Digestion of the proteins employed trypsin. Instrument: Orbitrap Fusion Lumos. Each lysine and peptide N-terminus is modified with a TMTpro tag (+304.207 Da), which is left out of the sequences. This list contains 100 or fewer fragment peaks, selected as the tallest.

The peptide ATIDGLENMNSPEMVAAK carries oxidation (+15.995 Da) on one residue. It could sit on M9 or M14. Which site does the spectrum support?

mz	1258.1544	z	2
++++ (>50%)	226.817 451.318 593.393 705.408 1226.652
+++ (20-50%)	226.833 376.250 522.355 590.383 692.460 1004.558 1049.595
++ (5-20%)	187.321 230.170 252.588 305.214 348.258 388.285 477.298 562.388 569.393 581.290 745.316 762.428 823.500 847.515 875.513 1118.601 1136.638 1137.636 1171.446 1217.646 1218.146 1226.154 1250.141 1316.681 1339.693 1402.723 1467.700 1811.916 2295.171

The evidence from y(5) at 823.500 and y(7) at 1049.595 fits M9 and not M14. The modification is placed on M9, which gives ATIDGLENM[Oxidation]NSPEMVAAK.

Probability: 99%
Interpreted peaks:
mz,ion
305.214,intact tag
348.258,a(1)
376.250,b(1)
451.318,y(1)
477.298,b(2)
522.355,y(2)
562.388,a(3)
590.383,b(3)
593.393,y(3)
692.460,y(4)
705.408,b(4)
762.428,b(5)
823.500,y(5)
847.515,a(6)
875.513,b(6)
1004.558,b(7)
1049.595,y(7)
1118.601,b(8)
1226.154,parent-CH4SO^2